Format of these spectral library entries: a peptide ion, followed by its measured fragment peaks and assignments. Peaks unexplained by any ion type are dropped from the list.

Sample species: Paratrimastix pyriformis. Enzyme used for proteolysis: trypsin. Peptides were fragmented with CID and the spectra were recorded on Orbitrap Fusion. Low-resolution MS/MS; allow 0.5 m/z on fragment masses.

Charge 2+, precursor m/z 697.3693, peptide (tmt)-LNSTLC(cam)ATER
pico 315.32 intens. 77 [a1]
pico 343.31 intens. 107 [b1]
pico 457.28 intens. 70 [b2]
pico 459.30 intens. 38 [y4-NH3]
pico 544.16 intens. 58 [b3]
pico 636.30 intens. 57 [y5]
pico 645.34 intens. 99 [b4]
pico 688.55 intens. 999 [precursor-H2O^2+]
pico 749.33 intens. 79 [y6]
pico 758.44 intens. 186 [b5]
pico 850.43 intens. 67 [y7]
pico 918.57 intens. 145 [b6]
pico 937.38 intens. 106 [y8]
pico 989.51 intens. 143 [b7]
pico 1051.64 intens. 383 [y9]
pico 1090.59 intens. 69 [b8]
pico 1201.66 intens. 41 [b9-H2O]
Probability correct: 0.99